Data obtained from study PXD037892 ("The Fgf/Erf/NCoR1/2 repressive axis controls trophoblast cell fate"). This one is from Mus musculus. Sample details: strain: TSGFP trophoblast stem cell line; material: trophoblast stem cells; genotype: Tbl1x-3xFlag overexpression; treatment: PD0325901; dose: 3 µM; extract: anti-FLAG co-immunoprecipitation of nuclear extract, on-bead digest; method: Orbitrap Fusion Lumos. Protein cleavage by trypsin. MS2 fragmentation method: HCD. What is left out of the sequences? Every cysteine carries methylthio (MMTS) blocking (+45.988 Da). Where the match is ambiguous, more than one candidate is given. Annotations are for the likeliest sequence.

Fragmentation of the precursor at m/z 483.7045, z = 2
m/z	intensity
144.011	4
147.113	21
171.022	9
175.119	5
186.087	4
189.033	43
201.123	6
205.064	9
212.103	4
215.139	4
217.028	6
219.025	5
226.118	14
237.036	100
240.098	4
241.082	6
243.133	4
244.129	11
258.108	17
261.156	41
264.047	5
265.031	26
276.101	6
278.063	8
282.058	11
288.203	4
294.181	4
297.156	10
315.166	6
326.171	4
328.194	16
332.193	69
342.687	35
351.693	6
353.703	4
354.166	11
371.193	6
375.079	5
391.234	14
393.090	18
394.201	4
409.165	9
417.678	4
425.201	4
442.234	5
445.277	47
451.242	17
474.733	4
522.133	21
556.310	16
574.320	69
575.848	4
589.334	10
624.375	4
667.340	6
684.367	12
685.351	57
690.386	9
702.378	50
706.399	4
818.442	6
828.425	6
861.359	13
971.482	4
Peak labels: 147.113 (y1 +K) | 261.156 (y2 +N) | 332.193 (y3 +A) | 445.277 (y4 +I) | 574.320 (y5 +E) | 702.378 (y6 +Q) | 351.693 (y6^2) | 265.031 (b2 +DC) | 393.090 (b3 +Q) | 522.133 (b4 +E) | 244.129 (y2-NH3) | 315.166 (y3-NH3) | 556.310 (y5-H2O) | 684.367 (y6-H2O) | 685.351 (y6-NH3) | 342.687 (y6-H2O^2) | 417.678 (y7-NH3^2) | 375.079 (b3-H2O) | 237.036 (a2) | 186.087 (int(AN)) | 215.139 (int(EI-CO)) | 240.098 (int(QE-H2O)) | 243.133 (int(EI)) | 258.108 (int(QE)) | 278.063 (int(CQ)) | 371.193 (int(QEI))
Rank 1: DCQEIANK [confident]
Modified residues: only the fixed ones | Molecular formula: C37H63N11O15S2 | Precursor mass error: -0.2 ppm | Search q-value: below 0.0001 | From protein: Fibrinogen gamma chain (Fgg, Q8VCM7) | Location: 177-184